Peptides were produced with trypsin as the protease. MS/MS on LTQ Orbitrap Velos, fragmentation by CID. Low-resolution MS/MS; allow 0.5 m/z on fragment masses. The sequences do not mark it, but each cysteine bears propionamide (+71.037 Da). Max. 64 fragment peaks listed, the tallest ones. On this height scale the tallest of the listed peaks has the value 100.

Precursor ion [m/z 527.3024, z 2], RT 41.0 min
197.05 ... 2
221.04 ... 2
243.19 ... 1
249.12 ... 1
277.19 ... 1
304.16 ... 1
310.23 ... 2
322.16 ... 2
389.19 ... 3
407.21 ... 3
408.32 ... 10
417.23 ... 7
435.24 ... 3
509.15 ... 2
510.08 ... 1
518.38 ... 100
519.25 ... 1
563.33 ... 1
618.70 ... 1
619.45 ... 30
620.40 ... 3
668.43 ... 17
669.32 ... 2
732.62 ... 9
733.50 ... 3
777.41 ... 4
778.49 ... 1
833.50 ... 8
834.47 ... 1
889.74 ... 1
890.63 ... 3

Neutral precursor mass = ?
That works out to 1052.590 Da: (m/z − 1.00728) × 2.

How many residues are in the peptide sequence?
It has 9 residues.

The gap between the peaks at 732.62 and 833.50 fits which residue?
The residue mass of threonine (T) is 101.05, which matches the gap of 100.88.

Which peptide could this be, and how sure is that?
{"YGTIPIVYK": 0.99}

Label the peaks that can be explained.
mz,ion
310.23,y2
619.45,y5
732.62,y6
833.50,y7
890.63,y8
221.04,b2
322.16,b3
435.24,b4
408.32,y7-H2O²⁺
304.16,b3-H2O
417.23,b4-H2O
407.21,a4
518.38,precursor-H2O²⁺
620.40,y5 isotope
733.50,y6 isotope
834.47,y7 isotope

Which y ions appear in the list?
y2, y5, y6, y7 and y8.